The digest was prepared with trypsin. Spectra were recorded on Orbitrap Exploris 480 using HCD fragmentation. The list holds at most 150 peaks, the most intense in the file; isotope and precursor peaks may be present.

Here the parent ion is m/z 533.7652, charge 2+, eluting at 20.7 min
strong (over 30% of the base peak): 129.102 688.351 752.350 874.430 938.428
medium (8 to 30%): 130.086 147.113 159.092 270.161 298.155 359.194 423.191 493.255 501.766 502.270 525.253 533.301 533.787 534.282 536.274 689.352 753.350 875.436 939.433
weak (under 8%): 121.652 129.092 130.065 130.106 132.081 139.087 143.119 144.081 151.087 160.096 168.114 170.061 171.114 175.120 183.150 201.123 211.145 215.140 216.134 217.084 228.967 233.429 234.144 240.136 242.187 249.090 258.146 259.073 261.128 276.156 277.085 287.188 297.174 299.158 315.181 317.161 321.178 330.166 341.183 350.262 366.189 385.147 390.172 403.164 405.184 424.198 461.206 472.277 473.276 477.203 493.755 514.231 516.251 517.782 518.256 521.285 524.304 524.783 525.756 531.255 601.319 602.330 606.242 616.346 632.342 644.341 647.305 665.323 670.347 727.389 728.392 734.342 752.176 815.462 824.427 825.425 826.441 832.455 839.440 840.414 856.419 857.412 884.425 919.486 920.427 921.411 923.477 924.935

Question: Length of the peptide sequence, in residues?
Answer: 8 residues in total.

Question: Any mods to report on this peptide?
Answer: Yes, the peptide is modified: oxidation on M6.

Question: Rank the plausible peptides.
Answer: KWSEIM(ox)EK [confident, 99%]

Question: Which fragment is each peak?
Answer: y1-18 129.102, y1-17 130.086, y1-18 iso1 130.106, y1 147.113, imm. W 159.092, imm. W iso1 160.096, y2-18 258.146, y2 276.156, a2 287.188, b2-18 297.174, b2-17 298.155, b2-17 iso1 299.158, b2 315.181, internal-SEI 330.166, y3-64 359.194, internal-EIM(ox) 390.172, internal-WSE 403.164, y3-18 405.184, y3 423.191, y3 iso1 424.198, y7-17^2+ 461.206, y4-64 472.277, y4-64 iso1 473.276, internal-SEIM(ox) 477.203, prec-64^2+ 501.766, prec-64^2+ iso1 502.270, b4-17 514.231, prec-17^2+ 525.253, prec-17^2+ iso1 525.756, b4 531.255, y4 536.274, y5-64 601.319, a5 616.346, b5 644.341, y5-18 647.305, y5 665.323, y6-64 688.351, y6-64 iso1 689.352, y6-18 734.342, y6 752.350, y6 iso1 753.350, b7-64 856.419, y7-64 874.430, y7-64 iso1 875.436, b7 920.427, y7-17 921.411, y7 938.428, y7 iso1 939.433

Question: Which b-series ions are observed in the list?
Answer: b2, b4, b5 and b7.

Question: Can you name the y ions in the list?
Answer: y1, y2, y3, y4, y5, y6 and y7.

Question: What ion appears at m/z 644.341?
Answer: The ion observed at m/z 644.341 is b5. It represents the first 5 residues (KWSEI), charge 1+.